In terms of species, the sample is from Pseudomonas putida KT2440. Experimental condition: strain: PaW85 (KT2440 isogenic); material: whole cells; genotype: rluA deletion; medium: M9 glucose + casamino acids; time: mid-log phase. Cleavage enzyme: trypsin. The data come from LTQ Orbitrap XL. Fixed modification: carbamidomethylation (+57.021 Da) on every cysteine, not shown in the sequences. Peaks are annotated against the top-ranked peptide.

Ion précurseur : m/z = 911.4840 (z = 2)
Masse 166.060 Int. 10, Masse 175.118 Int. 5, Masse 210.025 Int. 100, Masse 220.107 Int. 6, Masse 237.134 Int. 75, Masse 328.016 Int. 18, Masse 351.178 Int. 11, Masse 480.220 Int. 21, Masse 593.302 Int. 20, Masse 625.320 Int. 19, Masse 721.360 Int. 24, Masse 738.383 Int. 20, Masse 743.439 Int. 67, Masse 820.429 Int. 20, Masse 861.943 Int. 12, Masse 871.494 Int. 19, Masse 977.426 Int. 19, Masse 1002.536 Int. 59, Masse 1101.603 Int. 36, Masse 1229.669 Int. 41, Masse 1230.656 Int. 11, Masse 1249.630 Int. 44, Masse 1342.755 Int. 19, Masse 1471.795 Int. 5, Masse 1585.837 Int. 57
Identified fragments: 175.12 is y(1) +R, 743.44 is y(7), 871.49 is y(8) +Q, 1002.54 is y(9) +M, 1101.60 is y(10) +V, 1229.67 is y(11) +Q, 1342.76 is y(12) +L, 1471.80 is y(13) +E, 1585.84 is y(14) +N, 861.94 is y(15)++ +H, 237.13 is b(2) +VH, 351.18 is b(3) +N, 480.22 is b(4) +E, 593.30 is b(5) +L, 721.36 is b(6) +Q, 820.43 is b(7) +V
Ranked matches:
1. VHNELQVMQPSSILAR | 85%
2. VHNEIQVMQPSSILAR | 10%
The I/L forms fit the peaks equally well.
Modified residues: none | Error: -1.8 ppm | Explained intensity: 67% | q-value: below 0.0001 | Organism: Pseudomonas putida | Precursor neutral mass: 1820.953 Da | Residues the ladder does not order: P10-A15